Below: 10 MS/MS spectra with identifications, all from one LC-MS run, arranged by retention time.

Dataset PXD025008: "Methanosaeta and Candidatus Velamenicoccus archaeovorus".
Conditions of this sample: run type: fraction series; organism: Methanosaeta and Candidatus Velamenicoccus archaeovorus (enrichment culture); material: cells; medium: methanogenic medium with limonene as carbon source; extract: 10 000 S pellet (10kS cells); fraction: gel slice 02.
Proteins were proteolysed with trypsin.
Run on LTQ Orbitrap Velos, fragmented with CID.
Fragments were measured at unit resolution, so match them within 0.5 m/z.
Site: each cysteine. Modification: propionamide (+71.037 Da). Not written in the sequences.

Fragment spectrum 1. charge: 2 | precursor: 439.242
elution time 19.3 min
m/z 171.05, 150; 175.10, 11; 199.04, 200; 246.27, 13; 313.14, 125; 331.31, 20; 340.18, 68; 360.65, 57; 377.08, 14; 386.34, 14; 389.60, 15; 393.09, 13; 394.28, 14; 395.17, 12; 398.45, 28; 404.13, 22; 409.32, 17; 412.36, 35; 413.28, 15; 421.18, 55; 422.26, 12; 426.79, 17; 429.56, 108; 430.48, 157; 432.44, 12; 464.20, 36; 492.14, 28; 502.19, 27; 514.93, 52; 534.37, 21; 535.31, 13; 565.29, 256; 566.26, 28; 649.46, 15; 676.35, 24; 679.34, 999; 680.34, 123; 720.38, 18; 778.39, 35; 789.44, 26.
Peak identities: 171.05 [a2] | 199.04 [b2] | 313.14 [b3] | 331.31 [y6-H2O++] | 340.18 [y6++] | 430.48 [precursor-H2O++] | 565.29 [y5] | 566.26 [y5 iso1] | 679.34 [y6] | 680.34 [y6 iso1] | 778.39 [y7]
Best hit: VVNPSFSK
Match confidence: 0.90

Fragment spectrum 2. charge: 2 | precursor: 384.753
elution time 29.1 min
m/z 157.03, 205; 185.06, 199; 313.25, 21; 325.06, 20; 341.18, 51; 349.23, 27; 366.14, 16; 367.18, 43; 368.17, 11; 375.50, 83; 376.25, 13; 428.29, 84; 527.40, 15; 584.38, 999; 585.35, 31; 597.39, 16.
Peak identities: 157.03 [a2] | 185.06 [b2] | 341.18 [b4] | 349.23 [y7++] | 375.50 [precursor-H2O++] | 428.29 [y4] | 584.38 [y6] | 585.35 [y6 iso1]
Best hit: AIGVPLAK
Match confidence: 0.98

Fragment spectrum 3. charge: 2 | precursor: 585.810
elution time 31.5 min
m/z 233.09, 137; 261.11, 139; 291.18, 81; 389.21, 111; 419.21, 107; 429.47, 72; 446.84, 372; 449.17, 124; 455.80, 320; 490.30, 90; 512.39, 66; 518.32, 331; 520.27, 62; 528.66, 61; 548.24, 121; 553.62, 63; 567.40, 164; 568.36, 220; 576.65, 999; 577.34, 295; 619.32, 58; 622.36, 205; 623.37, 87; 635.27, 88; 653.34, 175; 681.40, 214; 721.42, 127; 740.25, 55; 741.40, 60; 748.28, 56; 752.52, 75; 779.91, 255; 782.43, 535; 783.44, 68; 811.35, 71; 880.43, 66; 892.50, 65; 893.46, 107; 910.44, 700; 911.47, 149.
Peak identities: 233.09 [a2] | 261.11 [b2] | 291.18 [y3] | 389.21 [b3] | 419.21 [y4] | 446.84 [y8-H2O++] | 455.80 [y8++] | 490.30 [b4] | 512.39 [y9++] | 518.32 [y5] | 576.65 [precursor-H2O++] | 635.27 [b5-H2O] | 653.34 [b5] | 681.40 [y6] | 752.52 [b6] | 782.43 [y7] | 783.44 [y7 iso1] | 880.43 [b7] | 892.50 [y8-H2O] | 893.46 [y8-NH3] | 910.44 [y8] | 911.47 [y8 iso1]
Best hit: FLQTYVQSGK
Match confidence: 0.99

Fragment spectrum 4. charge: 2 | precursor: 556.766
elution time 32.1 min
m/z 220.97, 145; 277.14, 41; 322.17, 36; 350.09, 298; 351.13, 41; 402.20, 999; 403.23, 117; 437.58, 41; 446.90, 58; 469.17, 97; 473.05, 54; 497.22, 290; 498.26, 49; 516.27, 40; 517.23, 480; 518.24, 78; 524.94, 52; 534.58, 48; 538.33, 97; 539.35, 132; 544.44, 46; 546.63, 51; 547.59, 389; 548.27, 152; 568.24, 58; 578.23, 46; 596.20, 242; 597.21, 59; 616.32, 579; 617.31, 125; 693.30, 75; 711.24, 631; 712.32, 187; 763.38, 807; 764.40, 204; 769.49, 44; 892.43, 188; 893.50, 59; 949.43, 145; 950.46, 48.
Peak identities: 220.97 [b2] | 322.17 [a3] | 350.09 [b3] | 351.13 [b3 iso1] | 402.20 [y4] | 403.23 [y4 iso1] | 446.90 [y8++] | 469.17 [a4] | 497.22 [b4] | 498.26 [b4 iso1] | 517.23 [y5] | 518.24 [y5 iso1] | 547.59 [precursor-H2O++] | 568.24 [a5] | 578.23 [b5-H2O] | 596.20 [b5] | 597.21 [b5 iso1] | 616.32 [y6] | 617.31 [y6 iso1] | 693.30 [b6-H2O] | 711.24 [b6] | 712.32 [b6 iso1] | 763.38 [y7] | 764.40 [y7 iso1] | 892.43 [y8] | 893.50 [y8 iso1] | 949.43 [y9] | 950.46 [y9 iso1]
Best hit: YGEFVDPGTK
Match confidence: 0.99

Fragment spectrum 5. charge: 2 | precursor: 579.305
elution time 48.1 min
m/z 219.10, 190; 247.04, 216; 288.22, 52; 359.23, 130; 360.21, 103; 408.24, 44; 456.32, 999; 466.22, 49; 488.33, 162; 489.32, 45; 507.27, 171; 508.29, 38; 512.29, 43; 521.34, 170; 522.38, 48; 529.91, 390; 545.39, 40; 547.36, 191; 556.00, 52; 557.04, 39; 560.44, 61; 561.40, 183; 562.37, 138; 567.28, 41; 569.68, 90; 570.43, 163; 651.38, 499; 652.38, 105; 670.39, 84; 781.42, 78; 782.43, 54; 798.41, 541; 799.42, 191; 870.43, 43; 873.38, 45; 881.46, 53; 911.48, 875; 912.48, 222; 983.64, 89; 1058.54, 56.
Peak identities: 219.10 [a2] | 247.04 [b2] | 288.22 [y2] | 359.23 [y3] | 360.21 [b3] | 456.32 [y7++] | 488.33 [y4] | 507.27 [b4] | 508.29 [b4 iso1] | 529.91 [y8++] | 570.43 [precursor-H2O++] | 651.38 [y5] | 670.39 [b5] | 798.41 [y6] | 799.42 [b6] | 870.43 [b7] | 911.48 [y7] | 912.48 [y7 iso1] | 983.64 [b8] | 1058.54 [y8]
Best hit: VFLM(+15.99)YEALR
Match confidence: 0.99

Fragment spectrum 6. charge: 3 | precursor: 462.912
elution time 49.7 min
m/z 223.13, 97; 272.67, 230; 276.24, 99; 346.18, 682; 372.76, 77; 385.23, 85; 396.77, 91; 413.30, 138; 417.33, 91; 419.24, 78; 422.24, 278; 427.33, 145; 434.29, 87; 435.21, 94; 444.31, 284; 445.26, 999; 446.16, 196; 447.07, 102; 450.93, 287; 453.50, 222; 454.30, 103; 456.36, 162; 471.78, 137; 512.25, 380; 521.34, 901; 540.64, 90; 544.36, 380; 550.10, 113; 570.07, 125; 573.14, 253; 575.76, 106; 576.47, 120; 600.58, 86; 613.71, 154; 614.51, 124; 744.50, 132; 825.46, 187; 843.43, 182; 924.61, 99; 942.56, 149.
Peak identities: 223.13 [y4++] | 272.67 [y5++] | 346.18 [y3] | 372.76 [b7++] | 385.23 [b4-H2O] | 413.30 [b8-H2O++] | 422.24 [b8++] | 427.33 [y8-H2O++ or y4-H2O] | 445.26 [y4] | 446.16 [y4 iso1] | 471.78 [b9++] | 512.25 [b10-H2O++] | 521.34 [b10++] | 544.36 [y5] | 550.10 [b11++ or y10++] | 744.50 [b7] | 825.46 [b8-H2O] | 843.43 [b8] | 942.56 [b9]
Best hit: EASDLDLVVVGNR
Match confidence: 0.90

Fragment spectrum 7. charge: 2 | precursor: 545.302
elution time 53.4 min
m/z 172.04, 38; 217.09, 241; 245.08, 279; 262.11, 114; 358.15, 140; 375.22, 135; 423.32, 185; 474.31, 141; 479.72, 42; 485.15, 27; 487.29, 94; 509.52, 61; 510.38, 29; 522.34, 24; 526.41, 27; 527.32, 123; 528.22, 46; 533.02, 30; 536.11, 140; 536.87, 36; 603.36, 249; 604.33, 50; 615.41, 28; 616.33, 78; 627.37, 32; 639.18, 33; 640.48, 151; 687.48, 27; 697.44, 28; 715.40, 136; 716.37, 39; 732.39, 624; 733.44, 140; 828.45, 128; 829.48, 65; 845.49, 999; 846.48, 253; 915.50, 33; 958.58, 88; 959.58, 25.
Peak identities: 217.09 [a2] | 245.08 [b2 or y2-NH3] | 262.11 [y2] | 358.15 [b3] | 375.22 [y3] | 423.32 [y7++] | 474.31 [y4] | 479.72 [y8++] | 487.29 [b4] | 536.11 [precursor-H2O++] | 603.36 [y5] | 604.33 [y5 iso1] | 616.33 [b5] | 697.44 [b6-H2O] | 715.40 [b6] | 716.37 [b6 iso1] | 732.39 [y6] | 733.44 [y6 iso1] | 828.45 [b7] | 829.48 [b7 iso1] | 845.49 [y7] | 846.48 [y7 iso1] | 915.50 [b8] | 958.58 [y8] | 959.58 [y8 iso1]
Best hit: MLIEEVISR
Match confidence: 0.99

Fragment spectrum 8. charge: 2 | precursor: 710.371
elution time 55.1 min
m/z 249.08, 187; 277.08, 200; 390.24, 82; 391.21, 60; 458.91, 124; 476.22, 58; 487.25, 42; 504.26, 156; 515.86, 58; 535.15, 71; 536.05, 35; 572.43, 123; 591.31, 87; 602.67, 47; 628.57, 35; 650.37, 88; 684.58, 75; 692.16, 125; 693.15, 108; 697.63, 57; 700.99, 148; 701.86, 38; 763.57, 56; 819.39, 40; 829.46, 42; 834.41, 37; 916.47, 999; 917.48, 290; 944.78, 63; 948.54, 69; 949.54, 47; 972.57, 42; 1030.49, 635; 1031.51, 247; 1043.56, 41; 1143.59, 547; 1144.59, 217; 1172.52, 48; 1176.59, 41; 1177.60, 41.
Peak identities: 249.08 [a2] | 277.08 [b2] | 390.24 [b3] | 458.91 [y8++] | 476.22 [y4] | 487.25 [b4-NH3] | 504.26 [b4] | 515.86 [y9++] | 572.43 [y10++] | 591.31 [y5] | 819.39 [y7] | 829.46 [b7] | 916.47 [y8] | 917.48 [y8 iso1] | 1030.49 [y9] | 1031.51 [y9 iso1] | 1043.56 [b9] | 1143.59 [y10] | 1144.59 [y10 iso1] | 1172.52 [b10]
Best hit: YIINPLDDVETK
Match confidence: 0.99

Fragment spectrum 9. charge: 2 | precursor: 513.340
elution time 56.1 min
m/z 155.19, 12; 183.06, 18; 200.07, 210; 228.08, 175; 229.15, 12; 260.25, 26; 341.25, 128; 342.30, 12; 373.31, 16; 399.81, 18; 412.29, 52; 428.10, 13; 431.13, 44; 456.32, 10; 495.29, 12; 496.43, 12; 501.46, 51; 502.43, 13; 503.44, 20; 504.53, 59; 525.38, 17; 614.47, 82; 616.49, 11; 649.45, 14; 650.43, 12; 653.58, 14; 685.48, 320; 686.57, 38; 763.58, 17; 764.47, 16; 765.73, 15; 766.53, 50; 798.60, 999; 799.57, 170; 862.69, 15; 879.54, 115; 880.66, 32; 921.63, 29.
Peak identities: 200.07 [a2] | 228.08 [b2] | 260.25 [y2] | 341.25 [b3] | 373.31 [y3] | 412.29 [b4] | 501.46 [y4] | 502.43 [y4 iso1] | 504.53 [precursor-H2O++] | 525.38 [b5] | 614.47 [y5] | 685.48 [y6] | 686.57 [y6 iso1] | 766.53 [b7] | 798.60 [y7] | 799.57 [y7 iso1] | 879.54 [b8] | 880.66 [b8 iso1]
Best hit: NIIALQLIK
Match confidence: 0.99

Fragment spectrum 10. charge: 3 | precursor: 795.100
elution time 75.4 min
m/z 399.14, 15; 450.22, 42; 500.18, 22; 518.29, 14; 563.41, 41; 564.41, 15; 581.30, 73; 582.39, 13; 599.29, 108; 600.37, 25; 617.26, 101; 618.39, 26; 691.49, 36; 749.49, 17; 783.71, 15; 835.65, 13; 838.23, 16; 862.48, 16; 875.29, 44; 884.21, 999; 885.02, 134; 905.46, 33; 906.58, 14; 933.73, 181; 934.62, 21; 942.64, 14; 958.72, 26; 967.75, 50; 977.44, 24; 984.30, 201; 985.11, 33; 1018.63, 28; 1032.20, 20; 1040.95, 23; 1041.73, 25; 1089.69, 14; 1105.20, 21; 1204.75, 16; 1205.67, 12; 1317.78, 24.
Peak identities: 450.22 [y3] | 500.18 [b5-H2O] | 518.29 [b5] | 563.41 [y4] | 564.41 [y4 iso1] | 599.29 [b6-H2O] | 600.37 [b6-H2O iso1] | 617.26 [b6] | 618.39 [b6 iso1] | 691.49 [y5] | 884.21 [y16++] | 905.46 [y7] | 906.58 [y7 iso1] | 933.73 [y17++] | 958.72 [b19-H2O++] | 967.75 [b19++] | 984.30 [y18++] | 1018.63 [y8] | 1105.20 [b21++]
Best hit: DTSLTVPPGIEGVVIDVQIFQR
Match confidence: 0.90